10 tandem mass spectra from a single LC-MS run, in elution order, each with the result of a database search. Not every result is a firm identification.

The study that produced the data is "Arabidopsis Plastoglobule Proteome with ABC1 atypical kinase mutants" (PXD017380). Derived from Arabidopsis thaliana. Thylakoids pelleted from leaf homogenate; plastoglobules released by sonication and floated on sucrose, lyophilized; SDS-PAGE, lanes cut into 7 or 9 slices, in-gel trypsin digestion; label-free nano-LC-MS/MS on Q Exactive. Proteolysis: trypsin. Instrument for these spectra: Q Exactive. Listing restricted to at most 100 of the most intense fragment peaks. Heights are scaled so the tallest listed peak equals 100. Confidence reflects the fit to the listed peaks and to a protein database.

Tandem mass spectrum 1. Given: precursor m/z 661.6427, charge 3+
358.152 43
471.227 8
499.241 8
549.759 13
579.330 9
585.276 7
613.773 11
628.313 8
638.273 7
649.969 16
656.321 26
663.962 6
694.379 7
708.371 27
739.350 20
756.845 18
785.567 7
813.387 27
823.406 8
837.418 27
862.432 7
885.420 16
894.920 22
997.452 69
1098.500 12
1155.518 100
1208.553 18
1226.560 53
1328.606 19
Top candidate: GHYLNATAGTC(+57.02)EEM(+31.99)IKR - 45%; else GHYLNATAGTC(+57.02)EEM(+31.99)LKR - 45%
Leucine and isoleucine cannot be told apart here.
Marked peaks (top candidate):
579.33: y4
708.37: y5 +E
837.42: y6 +E
997.45: y7 +C(+57.02)
1098.50: y8 +T
549.76: y8²⁺
1155.52: y9 +G
1226.56: y10 +A
613.77: y10²⁺
756.85: y13²⁺ +NAT
813.39: y14²⁺ +L
894.92: y15²⁺ +Y
358.15: b3 +GHY
471.23: b4 +L
585.28: b5 +N
656.32: b6 +A
885.42: b9 +TAG
638.27: b12²⁺ +TC(+57.02)E
1208.55: y10-H2O
739.35: b7-H2O

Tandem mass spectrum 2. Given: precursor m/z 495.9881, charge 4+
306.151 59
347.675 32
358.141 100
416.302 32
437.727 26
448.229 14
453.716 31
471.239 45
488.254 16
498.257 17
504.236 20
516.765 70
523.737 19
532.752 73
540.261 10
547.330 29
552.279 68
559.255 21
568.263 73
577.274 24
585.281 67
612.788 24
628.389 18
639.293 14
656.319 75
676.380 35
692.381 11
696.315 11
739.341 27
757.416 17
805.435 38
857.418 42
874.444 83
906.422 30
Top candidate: GHYLNATAGTC(+57.02)E(+14.02)EM(+15.99)IKR - 20%; else GHYLNATAGTC(+57.02)E(+14.02)EM(+15.99)LKR - 20%
Leucine and isoleucine cannot be told apart here.
Marked peaks (top candidate):
416.30: y3 +IKR
692.38: y5 +EM(+15.99)
577.27: y9²⁺
612.79: y10²⁺ +A
504.24: y13³⁺ +NAT
471.24: b4
585.28: b5 +N
656.32: b6 +A
568.26: y9-H2O²⁺
639.29: b6-NH3

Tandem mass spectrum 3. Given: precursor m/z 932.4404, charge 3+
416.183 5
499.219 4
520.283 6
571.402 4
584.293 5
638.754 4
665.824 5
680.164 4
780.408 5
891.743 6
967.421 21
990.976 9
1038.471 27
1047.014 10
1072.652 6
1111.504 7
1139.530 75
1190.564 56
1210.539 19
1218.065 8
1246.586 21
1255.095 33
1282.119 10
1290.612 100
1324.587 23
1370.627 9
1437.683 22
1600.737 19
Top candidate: SQAETGEIK(+57.02)GHYLNATAGTC(+57.02)EEMIK - 25%; else SQAETGEIK(+57.02)GHYLNATAGTC(+57.02)EEMLK - 25%; else SQAETGEIKGH(+57.02)YLNATAGTC(+57.02)EEMIK - 20%
Marked peaks (top candidate):
520.28: y4
967.42: y8
1038.47: y9 +A
1139.53: y10 +T
1210.54: y11 +A
1324.59: y12 +N
1437.68: y13 +L
1600.74: y14 +Y
1047.01: y18²⁺
1190.56: y21²⁺ +TGE
1255.10: y22²⁺ +E
1290.61: y23²⁺ +A
416.18: b4
1246.59: y22-NH3²⁺
1282.12: y23-NH3²⁺
499.22: b5-H2O

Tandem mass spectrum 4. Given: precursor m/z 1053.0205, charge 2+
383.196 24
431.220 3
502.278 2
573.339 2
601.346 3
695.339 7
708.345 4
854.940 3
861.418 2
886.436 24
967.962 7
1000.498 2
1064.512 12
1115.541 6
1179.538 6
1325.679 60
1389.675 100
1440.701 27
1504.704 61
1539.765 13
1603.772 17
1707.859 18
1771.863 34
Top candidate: GIYPAVDPLDS(+27.99)TSTM(+15.99)LQPR - 15%; else GIYPAVDPLDSTS(+27.99)TM(+15.99)LQPR - 15%; else GIYPAVDPLDSTST(+27.99)M(+15.99)LQPR - 5%; else GIYPAVDPLDST(+27.99)STM(+15.99)LQPR - 5%
Positional isomers that this scan does not fully resolve.
Marked peaks (top candidate):
1064.51: y9
1179.54: y10 +D
1389.68: y12 +PL
695.34: y12²⁺
1504.70: y13 +D
1603.77: y14 +V
1771.86: y16 +PA
886.44: y16²⁺
967.96: y17²⁺ +Y
1115.54: y10-CH4SO
1325.68: y12-CH4SO
1440.70: y13-CH4SO
1539.77: y14-CH4SO
1707.86: y16-CH4SO
383.20: internal-PAVD

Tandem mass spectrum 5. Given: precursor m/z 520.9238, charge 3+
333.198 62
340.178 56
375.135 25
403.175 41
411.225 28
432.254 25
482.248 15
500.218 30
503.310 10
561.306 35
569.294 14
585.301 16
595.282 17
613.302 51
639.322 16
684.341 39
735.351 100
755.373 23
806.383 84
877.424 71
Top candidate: WSPELAAAC(+71.04)EVWK - 90%
Marked peaks:
333.20: y2 +WK
432.25: y3 +V
561.31: y4 +E
735.35: y5 +C(+71.04)
806.38: y6 +A
877.42: y7 +A
500.22: b4
613.30: b5 +L
684.34: b6 +A
755.37: b7 +A
595.28: b5-H2O
375.14: internal-AC(+71.04)E
411.23: internal-PELA

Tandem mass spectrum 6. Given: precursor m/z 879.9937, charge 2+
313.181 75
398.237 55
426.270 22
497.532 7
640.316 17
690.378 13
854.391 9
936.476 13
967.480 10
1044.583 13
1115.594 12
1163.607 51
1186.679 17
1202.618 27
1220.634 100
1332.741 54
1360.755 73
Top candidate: IAQIIGPVLDVAFPPGK with an aluminium ion in place of three protons (+23.958 Da); the site is not settled - 90%
Marked peaks:
398.24: y4
854.39: y8
967.48: y9 +L
1163.61: y11 +PV
1220.63: y12 +G
313.18: b3 +IAQ
426.27: b4 +I
1044.58: b10
1202.62: y12-H2O

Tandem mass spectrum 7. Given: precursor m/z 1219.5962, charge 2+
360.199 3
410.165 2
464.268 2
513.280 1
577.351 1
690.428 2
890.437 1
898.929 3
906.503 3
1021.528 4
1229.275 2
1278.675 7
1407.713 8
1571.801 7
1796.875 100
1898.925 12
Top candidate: LTYYTPEYETK(+27.99)DTDILAAFR - 30%; else LTYYTPEYET(+27.99)KDTDILAAFR - 10%
Positional isomers that this scan does not fully resolve.
Marked peaks (top candidate):
464.27: y4
577.35: y5 +L
690.43: y6 +I
906.50: y8 +TD
1021.53: y9 +D
1278.68: y11 +TK(+27.99)
1407.71: y12 +E
1796.88: y15 +PEY
898.93: y15²⁺
890.44: y15-NH3²⁺
360.20: b3-H2O

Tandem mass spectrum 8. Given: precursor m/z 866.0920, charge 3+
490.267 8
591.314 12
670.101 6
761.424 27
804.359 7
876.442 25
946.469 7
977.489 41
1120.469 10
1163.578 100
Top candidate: AAVAAESSTGTWTTVWTDGLTSLDR - 90%
Marked peaks:
490.27: y4
591.31: y5 +T
761.42: y7 +GL
876.44: y8 +D
977.49: y9 +T
1163.58: y10 +W
946.47: y17-H2O²⁺

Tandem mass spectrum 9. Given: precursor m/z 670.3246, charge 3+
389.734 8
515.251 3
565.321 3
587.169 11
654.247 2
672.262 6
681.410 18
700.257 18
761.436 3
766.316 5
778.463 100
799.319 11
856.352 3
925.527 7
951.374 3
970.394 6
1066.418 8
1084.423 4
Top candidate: EGNFDLVGNNFPVFFIR with an aluminium ion in place of three protons (+23.958 Da) (unlocalised) - 90%
Marked peaks:
681.41: y5
778.46: y6 +P
389.73: y6²⁺
925.53: y7 +F
587.17: b5
700.26: b6 +L
799.32: b7 +V
856.35: b8 +G
970.39: b9 +N
1084.42: b10 +N
565.32: y4-NH3
761.44: y6-NH3
1066.42: b10-H2O
672.26: a6

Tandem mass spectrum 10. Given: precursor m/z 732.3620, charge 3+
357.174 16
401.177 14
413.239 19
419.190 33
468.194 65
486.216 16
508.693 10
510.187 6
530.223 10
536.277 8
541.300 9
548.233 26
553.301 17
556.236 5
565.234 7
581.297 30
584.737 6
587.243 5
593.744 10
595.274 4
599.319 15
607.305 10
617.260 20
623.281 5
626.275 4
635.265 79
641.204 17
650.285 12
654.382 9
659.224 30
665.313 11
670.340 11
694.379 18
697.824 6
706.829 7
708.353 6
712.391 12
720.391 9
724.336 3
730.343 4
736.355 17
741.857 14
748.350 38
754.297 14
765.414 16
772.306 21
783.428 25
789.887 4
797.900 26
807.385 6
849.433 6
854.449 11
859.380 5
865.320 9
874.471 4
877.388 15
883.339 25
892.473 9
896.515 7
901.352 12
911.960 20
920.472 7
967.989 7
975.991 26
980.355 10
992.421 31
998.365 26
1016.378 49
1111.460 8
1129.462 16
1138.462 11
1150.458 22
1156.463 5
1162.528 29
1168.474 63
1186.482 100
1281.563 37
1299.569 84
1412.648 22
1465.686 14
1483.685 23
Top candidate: ELQDIIAILGLDELSEEDR, carrying an aluminium ion in place of three protons (+23.958 Da) at an undetermined site - 90%
Marked peaks:
419.19: y3 +EDR
548.23: y4 +E
635.27: y5 +S
748.35: y6 +L
877.39: y7 +E
1016.38: y8 +D(+23.96)
508.69: y8²⁺
1129.46: y9 +L
565.23: y9²⁺
1186.48: y10 +G
593.74: y10²⁺
1299.57: y11 +L
650.29: y11²⁺
1412.65: y12 +I
706.83: y12²⁺
1483.69: y13 +A
486.22: b4
712.39: b6 +II
783.43: b7 +A
896.52: b8 +I
401.18: y3-H2O
530.22: y4-H2O
617.26: y5-H2O
730.34: y6-H2O
859.38: y7-H2O
998.37: y8-H2O
1111.46: y9-H2O
1168.47: y10-H2O
584.74: y10-H2O²⁺
1281.56: y11-H2O
697.82: y12-H2O²⁺
1465.69: y13-H2O
789.89: y14-H2O²⁺
581.30: b5-H2O
694.38: b6-H2O
765.41: b7-H2O
413.24: internal-DIIA